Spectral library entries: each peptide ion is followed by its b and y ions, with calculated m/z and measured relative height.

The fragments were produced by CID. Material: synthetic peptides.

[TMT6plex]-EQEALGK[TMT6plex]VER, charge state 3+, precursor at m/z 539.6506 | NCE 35
175.119 9 y1
359.213 7 b1
403.230 2 y3
409.258 5 y5++
465.800 5 y6++
487.271 9 b2
501.319 35 y7++
565.840 4 y8++
607.861 29 b7++
616.314 26 b3
629.869 17 y9++
657.395 25 b8++
687.351 14 b4
721.916 100 b9++
800.435 9 b5
817.509 2 y5
930.593 1 y6

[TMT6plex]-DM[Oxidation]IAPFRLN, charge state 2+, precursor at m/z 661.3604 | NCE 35
345.197 60 b1
538.792 100 b7++
595.334 60 b8++
605.317 20 b3
646.367 20 y5
676.354 60 b4
717.404 20 y6
977.524 40 y8

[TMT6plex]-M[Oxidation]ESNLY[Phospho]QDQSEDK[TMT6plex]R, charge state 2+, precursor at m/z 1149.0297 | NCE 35
377.206 2 b1
506.248 3 b2
532.377 100 y2
593.280 2 b3
647.404 10 y3
707.323 4 b4
776.446 3 y4
795.872 1 y10++
820.407 6 b5
852.893 1 y11++
863.478 7 y5
991.537 59 y6
1061.974 9 b13++
1063.437 4 b6
1106.564 9 y7
1191.495 6 b7
1234.623 8 y8
1306.522 50 b8
1434.581 6 b9
1477.652 4 y9
1590.736 6 y10
1650.656 5 b11
1704.779 3 y11
1765.682 52 b12
1791.811 6 y12
1920.854 2 y13

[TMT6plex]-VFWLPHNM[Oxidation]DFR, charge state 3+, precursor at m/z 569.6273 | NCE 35
175.119 1 y1
322.187 91 y2
329.239 1 b1
418.179 2 y6++
437.214 1 y3
466.706 18 y7++
476.307 2 b2
505.295 6 b6++
523.248 1 y8++
562.316 2 b7++
584.250 1 y4
635.834 2 b8++
662.386 16 b3
693.347 100 b9++
698.293 7 y5
766.882 2 b10++
775.470 36 b4
835.352 3 y6
932.404 8 y7

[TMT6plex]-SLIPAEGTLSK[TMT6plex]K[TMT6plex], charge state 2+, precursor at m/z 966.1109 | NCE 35
317.202 10 b1
376.276 3 y1
430.286 29 b2
543.370 45 b3
546.363 4 y6++
610.884 2 y7++
694.929 26 y9++
711.460 3 b5
733.534 3 y2
751.471 5 y10++
778.477 3 b11++
808.013 3 y11++
820.566 8 y3
840.503 10 b6
933.650 6 y4
998.572 2 b8
1034.697 2 y5
1091.719 18 y6
1111.656 2 b9
1198.688 1 b10
1220.761 4 y7
1291.799 2 y8
1388.851 100 y9
1501.935 5 y10
1555.946 2 b11
1615.019 2 y11

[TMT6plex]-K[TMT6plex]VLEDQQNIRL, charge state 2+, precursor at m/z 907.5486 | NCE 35
401.287 1 y3
515.330 1 y4
522.329 8 b5++
586.358 3 b6++
587.428 16 b1
643.389 2 y5
650.387 4 b7++
686.497 8 b2
707.409 14 b8++
763.951 7 b9++
771.447 92 y6
799.581 8 b3
842.001 14 b10++
886.474 13 y7
928.623 14 b4
1015.517 5 y8
1043.650 100 b5
1128.601 8 y9
1171.709 3 b6
1227.669 13 y10
1299.767 3 b7
1413.810 4 b8
1526.894 3 b9

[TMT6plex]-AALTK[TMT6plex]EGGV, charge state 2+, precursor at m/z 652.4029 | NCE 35
301.207 21 b1
372.244 23 b2
472.321 33 b5++
485.328 20 b3
536.842 100 b6++
565.353 16 b7++
586.376 11 b4
593.863 46 b8++
718.430 16 y5
819.477 30 y6
932.561 19 y7
943.634 1 b5
1003.599 27 y8
1129.698 5 b7

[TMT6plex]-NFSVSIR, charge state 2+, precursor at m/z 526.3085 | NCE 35
175.119 49 y1
281.171 6 y5++
288.203 8 y2
344.213 31 b1
375.235 14 y3
474.303 10 y4
491.282 27 b2
561.336 27 y5
578.314 57 b3
677.382 75 b4
708.404 37 y6
764.414 100 b5
877.498 45 b6